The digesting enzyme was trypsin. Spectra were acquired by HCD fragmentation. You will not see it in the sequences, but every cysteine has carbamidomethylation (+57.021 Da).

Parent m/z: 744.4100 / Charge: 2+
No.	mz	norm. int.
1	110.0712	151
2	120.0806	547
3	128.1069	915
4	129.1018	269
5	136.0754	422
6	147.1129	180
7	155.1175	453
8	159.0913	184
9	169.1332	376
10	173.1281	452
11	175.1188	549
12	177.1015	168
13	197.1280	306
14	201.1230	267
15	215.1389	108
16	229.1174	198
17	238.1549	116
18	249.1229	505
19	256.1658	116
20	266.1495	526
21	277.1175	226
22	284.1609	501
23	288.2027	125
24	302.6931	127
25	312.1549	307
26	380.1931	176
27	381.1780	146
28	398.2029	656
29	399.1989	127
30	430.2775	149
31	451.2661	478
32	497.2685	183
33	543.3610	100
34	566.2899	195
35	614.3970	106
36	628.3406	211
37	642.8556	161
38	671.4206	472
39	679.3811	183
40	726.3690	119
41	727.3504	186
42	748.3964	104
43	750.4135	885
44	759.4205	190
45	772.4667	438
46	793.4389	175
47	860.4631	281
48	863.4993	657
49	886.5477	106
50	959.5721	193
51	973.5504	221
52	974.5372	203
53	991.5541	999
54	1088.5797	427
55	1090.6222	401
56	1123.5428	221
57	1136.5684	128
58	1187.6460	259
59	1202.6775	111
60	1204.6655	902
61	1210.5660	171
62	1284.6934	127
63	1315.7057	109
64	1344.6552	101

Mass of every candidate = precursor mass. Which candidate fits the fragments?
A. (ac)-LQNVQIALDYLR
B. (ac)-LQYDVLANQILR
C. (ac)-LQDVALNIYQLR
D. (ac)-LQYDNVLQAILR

A, that is, (ac)-LQNVQIALDYLR.

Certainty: 99%
Ion assignments: 175.12 (y1); 288.20 (y2); 451.27 (y3); 566.29 (y4); 679.38 (y5); 750.41 (y6); 863.50 (y7); 991.55 (y8); 1090.62 (y9); 1204.67 (y10); 284.16 (b2); 398.20 (b3); 497.27 (b4); 973.55 (y8-H2O); 974.54 (y8-NH3); 1187.65 (y10-NH3); 1315.71 (y11-NH3); 266.15 (b2-H2O); 380.19 (b3-H2O); 381.18 (b3-NH3); 128.11 (a1); 256.17 (a2); 201.12 (internal-LD-CO); 229.12 (internal-LD); 136.08 (immonium Y)